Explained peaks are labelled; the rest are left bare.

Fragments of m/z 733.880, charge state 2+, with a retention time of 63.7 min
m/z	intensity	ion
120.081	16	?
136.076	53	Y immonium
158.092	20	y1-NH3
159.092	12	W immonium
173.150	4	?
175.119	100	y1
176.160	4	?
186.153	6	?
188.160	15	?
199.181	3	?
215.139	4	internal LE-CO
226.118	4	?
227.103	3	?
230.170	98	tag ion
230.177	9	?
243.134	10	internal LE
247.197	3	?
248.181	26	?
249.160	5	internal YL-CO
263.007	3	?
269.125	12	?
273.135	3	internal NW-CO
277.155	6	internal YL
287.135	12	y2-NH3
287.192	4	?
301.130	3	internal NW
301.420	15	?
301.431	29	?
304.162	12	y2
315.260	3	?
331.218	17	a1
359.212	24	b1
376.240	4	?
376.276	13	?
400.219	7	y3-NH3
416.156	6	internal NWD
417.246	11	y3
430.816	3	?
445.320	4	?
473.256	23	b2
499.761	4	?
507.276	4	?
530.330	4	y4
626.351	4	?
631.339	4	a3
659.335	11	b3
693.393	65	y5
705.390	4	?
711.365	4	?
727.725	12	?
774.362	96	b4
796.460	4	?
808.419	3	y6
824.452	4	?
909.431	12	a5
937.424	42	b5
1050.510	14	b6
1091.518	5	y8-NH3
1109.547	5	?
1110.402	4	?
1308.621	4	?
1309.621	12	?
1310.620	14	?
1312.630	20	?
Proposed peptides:
1. [TMT6plex]-ENWDYLLER (prob. 99%)
Modified residues: a TMT 6/10/11-plex tag on the N-terminus
Bonds covered: 8 of 8
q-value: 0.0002
Protein: Spectrin alpha chain, erythrocytic 1 (Spta1, P08032)
Residues: 1585-1593
Organism: Mus musculus
Observed mass: 1465.745 Da
Order not shown by the fragments: none

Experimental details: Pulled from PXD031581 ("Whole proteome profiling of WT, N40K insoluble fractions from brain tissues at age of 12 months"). The sample was taken from Mus musculus. The sample: run type: fraction series; material: hippocampus; time: 12 months of age; extract: RIPA-insoluble fraction (8 M urea, 2% SDS); tmt mix: wild type and N40K transgenic; fraction: 36. Protein digestion was performed with trypsin. Setup: Q Exactive HF, HCD.